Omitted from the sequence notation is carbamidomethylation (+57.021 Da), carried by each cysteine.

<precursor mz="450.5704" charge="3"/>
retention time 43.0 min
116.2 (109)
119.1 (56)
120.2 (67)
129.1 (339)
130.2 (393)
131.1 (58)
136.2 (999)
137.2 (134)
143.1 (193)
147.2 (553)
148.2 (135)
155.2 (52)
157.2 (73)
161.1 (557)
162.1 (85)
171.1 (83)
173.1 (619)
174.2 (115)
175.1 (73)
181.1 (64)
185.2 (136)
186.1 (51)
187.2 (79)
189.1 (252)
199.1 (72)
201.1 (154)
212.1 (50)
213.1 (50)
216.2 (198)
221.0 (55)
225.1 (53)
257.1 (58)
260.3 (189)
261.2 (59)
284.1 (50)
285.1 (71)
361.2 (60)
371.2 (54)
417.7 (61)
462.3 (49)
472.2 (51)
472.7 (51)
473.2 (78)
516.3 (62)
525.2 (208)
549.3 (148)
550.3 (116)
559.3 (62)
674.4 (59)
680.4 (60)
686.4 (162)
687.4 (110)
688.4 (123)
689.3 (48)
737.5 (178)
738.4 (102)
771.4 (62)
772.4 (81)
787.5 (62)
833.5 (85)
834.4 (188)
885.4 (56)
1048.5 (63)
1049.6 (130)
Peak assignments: a2 = 161.1 | y1 = 147.2 | y1-NH3 = 130.2 | y1-H2O = 129.1 | b2 = 189.1 | y9++ = 525.2 | y2 = 260.3 | y6 = 686.4 | y5 = 549.3 | y7 = 833.5 | b2-H2O = 171.1 | imm. F = 120.2 | y9 = 1048.5 | b4-H2O = 371.2 | y8-H2O++ = 472.2 | b3-H2O = 284.1 | y4 = 462.3
Proposed sequence: TSISQFHSTTIK (prob. 99%)
PTMs: none
Molecular formula: C59H96N16O20
Monoisotopic mass: 1348.6987 Da
Error: -6.9 ppm
Matched intensity: 37%
Bonds covered: 8 of 11
Organism: Prymnesium parvum
Observed mass: 1348.689 Da
Residues the ladder does not order: T1-S2, S4-Q5

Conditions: The origin of the sample is Prymnesium parvum. Experimental condition: strain: 12B1; material: lyophilized cell pellet; extract: tryptic peptides (urea/SDS lysate). The protease used was trypsin. Which instrument and fragmentation? Orbitrap Fusion and HCD. Fragment m/z values are accurate only to about 0.5.